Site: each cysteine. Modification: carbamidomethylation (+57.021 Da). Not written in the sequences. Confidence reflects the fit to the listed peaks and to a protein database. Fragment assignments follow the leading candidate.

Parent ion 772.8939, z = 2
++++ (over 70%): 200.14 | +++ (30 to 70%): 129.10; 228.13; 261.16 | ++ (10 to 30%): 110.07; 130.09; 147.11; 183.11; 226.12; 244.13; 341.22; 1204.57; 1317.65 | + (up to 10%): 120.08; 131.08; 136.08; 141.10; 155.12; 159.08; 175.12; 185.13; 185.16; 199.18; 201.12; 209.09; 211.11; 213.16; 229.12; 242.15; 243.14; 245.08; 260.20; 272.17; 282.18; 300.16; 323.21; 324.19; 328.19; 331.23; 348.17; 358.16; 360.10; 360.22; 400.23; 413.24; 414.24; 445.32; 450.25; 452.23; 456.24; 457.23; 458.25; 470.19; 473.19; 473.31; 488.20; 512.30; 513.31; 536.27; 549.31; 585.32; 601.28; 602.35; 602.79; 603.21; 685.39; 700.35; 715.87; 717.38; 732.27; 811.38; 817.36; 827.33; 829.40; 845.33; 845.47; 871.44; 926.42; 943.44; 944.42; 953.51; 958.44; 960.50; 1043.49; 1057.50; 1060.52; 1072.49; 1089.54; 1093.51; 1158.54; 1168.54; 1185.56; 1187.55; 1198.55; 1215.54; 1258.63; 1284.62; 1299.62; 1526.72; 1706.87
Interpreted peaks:
147.11  y1 +K
261.16  y2 +N
360.22  y3 +V
473.31  y4 +L
602.35  y5 +E
717.38  y6 +D
845.47  y7 +K
960.50  y8 +D
1089.54  y9 +E
1204.57  y10 +D
602.79  y10²⁺
1317.65  y11 +L
715.87  y12²⁺ +L
228.13  b2 +NL
341.22  b3 +L
943.44  b8
1072.49  b9 +E
1185.56  b10 +L
1284.62  b11 +V
129.10  y1-H2O
130.09  y1-NH3
243.14  y2-H2O
244.13  y2-NH3
700.35  y6-NH3
414.24  y7-H2O²⁺
536.27  y9-H2O²⁺
1187.55  y10-NH3
211.11  b2-NH3
323.21  b3-H2O
324.19  b3-NH3
811.38  b7-NH3
1168.54  b10-NH3
200.14  a2
185.16  int. LV-CO
201.12  int. LD-CO
213.16  int. LV
229.12  int. LD
245.08  int. DE
358.16  int. LDE
360.10  int. DED
457.23  int. DELV
473.19  int. LDED
488.20  int. DEDK
Proposed sequence: NLLDEDKDELVNK
Probability: 0.99
Other candidates: none found
Calculated mass: 1543.7730 Da
Precursor mass error: +0.2 ppm
Bonds covered: 12 of 12

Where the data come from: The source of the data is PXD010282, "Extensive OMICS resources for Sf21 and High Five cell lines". Species listed for the study: Spodoptera frugiperda and Trichoplusia ni. Cleaved with trypsin. Fragment peaks have been charge-reduced to 1+ wherever their charge could be determined.